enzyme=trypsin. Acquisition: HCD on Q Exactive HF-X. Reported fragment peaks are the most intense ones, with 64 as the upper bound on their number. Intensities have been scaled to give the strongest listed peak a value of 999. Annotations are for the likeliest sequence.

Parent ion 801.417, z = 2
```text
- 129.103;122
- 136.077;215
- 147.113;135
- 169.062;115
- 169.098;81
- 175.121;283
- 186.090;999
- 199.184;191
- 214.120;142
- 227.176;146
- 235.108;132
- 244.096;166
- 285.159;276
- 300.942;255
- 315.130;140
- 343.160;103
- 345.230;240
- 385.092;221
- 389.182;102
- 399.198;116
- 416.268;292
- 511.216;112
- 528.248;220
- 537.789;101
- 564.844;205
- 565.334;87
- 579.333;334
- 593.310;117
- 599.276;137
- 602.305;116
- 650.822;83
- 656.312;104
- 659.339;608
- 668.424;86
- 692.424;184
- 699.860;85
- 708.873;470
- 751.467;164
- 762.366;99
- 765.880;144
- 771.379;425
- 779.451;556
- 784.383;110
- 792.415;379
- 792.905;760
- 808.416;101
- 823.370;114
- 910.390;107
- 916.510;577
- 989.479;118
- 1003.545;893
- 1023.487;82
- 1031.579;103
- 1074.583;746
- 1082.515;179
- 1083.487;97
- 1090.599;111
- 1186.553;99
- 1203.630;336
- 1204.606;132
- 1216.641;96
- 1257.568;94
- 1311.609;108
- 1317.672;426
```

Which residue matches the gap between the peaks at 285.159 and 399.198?
Delta = 114.039; match: asparagine (N) (residue mass 114.043).

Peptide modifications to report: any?
No, none to report.

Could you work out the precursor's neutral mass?
(m/z − 1.00728) × 2 = 1600.819 Da.

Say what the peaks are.
175.121 y1, 345.230 y3, 416.268 y4, 579.333 y5, 692.424 y6, 779.451 y7, 916.510 y8, 1003.545 y9, 1074.583 y10, 537.789 y10++, 1203.630 y11, 602.305 y11++, 1317.672 y12, 659.339 y12++, 708.873 y13++, 186.090 b2, 285.159 b3, 399.198 b4, 528.248 b5, 599.276 b6, 823.370 b8, 1023.487 b10, 1186.553 b11, 593.310 y11-H2O++, 650.822 y12-NH3++, 699.860 y13-H2O++, 169.062 b2-NH3, 511.216 b5-NH3, 792.415 precursor-H2O++, 792.905 precursor-NH3++, 214.120 int. NV, 235.108 int. YA, 244.096 int. NE, 136.077 immonium Y

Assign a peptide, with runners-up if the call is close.
1. ANVNEASHSLYAGLR (very high)

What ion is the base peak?
m/z: 186.090 | Ion: b2 | Description: the first 2 residues (AN), charge 1+

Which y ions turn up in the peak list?
y1, y3, y4, y5, y6, y7, y8, y9, y10, y11, y12 and y13.

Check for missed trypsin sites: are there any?
No, none.